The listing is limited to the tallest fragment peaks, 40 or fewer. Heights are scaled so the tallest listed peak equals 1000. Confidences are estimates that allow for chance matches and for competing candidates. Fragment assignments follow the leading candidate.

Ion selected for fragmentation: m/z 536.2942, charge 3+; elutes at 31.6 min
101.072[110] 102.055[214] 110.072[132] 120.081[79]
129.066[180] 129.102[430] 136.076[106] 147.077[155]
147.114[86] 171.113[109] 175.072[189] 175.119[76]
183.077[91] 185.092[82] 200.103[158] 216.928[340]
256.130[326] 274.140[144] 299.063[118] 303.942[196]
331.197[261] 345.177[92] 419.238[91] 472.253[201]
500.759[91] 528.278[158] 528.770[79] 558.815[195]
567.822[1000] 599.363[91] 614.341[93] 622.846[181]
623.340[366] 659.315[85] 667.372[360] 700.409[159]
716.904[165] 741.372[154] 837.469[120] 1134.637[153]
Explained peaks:
- 175.119: y1 +R
- 599.363: y5
- 700.409: y6 +T
- 837.469: y7 +H
- 419.238: y7^2
- 1134.637: y10 +PSL
- 567.822: y10^2
- 667.372: y12^2 +AQ
- 716.904: y13^2 +V
- 175.072: b2 +SS
- 274.140: b3 +V
- 345.177: b4 +A
- 558.815: y10-H2O^2
- 622.846: y11-H2O^2
- 623.340: y11-NH3^2
- 256.130: b3-H2O
- 147.077: a2
- 171.113: internal VA
- 185.092: internal PS
- 200.103: internal AQ
- 101.072: Q immonium
- 110.072: H immonium
Match: SSVAQPSLHTAQKPR 99%
Modifications: none; Elemental formula: C68H115N23O22; Share of listed intensity explained: 60%; From protein: Glutamyl-tRNA(Gln) amidotransferase subunit B, mitochondrial (Gatb, Q99JT1); Observed mass: 1605.861 Da; Peptide ends: one end was not made by the enzyme

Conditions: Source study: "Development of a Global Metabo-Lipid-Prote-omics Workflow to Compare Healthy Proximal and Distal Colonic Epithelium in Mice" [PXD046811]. This one is from Mus musculus. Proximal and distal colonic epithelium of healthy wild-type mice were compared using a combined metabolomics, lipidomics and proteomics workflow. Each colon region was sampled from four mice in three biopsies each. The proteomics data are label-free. Conditions of this sample: genotype: wild type; health: healthy. Peptides were produced with trypsin as the protease. Instrument used: Q Exactive HF-X. Fragmentation used: HCD.